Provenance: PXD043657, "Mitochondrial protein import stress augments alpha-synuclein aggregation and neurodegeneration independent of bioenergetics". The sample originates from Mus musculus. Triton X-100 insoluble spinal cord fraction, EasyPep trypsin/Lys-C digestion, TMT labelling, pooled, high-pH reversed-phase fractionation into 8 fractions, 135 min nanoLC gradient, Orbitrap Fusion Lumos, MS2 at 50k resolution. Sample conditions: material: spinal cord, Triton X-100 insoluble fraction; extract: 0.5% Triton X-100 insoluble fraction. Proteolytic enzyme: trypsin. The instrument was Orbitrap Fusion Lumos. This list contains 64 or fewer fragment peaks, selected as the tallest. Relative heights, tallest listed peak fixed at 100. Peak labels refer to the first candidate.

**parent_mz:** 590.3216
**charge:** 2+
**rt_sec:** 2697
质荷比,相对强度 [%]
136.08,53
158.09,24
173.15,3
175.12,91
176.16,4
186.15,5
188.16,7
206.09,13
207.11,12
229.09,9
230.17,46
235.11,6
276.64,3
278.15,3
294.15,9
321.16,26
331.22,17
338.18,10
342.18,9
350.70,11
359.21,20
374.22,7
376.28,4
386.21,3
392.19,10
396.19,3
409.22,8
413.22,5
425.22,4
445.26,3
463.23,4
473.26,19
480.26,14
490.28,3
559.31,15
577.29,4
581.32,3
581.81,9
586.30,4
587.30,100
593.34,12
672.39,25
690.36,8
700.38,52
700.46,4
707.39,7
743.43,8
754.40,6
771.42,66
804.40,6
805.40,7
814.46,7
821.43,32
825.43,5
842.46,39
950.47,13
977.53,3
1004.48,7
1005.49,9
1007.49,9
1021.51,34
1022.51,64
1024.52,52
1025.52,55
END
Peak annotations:
m/z 587.30: b3
m/z 175.12: y1
m/z 771.42: b5
m/z 136.08: immonium Y
m/z 700.38: b4
m/z 230.17: intact tag
m/z 842.46: b6
m/z 821.43: y7
m/z 321.16: y2-NH3
m/z 672.39: a4
m/z 158.09: y1-NH3
m/z 359.21: b1
m/z 473.26: b2
m/z 331.22: a1
m/z 559.31: a3
m/z 480.26: y4
m/z 593.34: y5
m/z 207.11: internal-AY-CO
m/z 392.19: y3-NH3
m/z 338.18: y2
m/z 229.09: internal-NN
m/z 342.18: internal-NNL
m/z 581.81: p-NH3++
m/z 409.22: y3
m/z 690.36: y6-NH3
m/z 743.43: a5
m/z 707.39: y6
m/z 814.46: a6
m/z 804.40: y7-NH3
m/z 754.40: b5-NH3
m/z 235.11: internal-AY
m/z 413.22: internal-NNLA
m/z 825.43: b6-NH3
m/z 463.23: y4-NH3
m/z 445.26: a2
m/z 581.32: p-H2O++
Best candidate: [+229.1629]-ENNLAAYR
Match probability: 0.99
Elemental formula: C48[13C]4H83N14[15N]O16 | Monoisotopic mass: 1178.6247 Da | Mass error: +3.4 ppm | Share of listed intensity explained: 69% | Protein match: Glial fibrillary acidic protein (Gfap, P03995) | Measured neutral mass: 1178.629 Da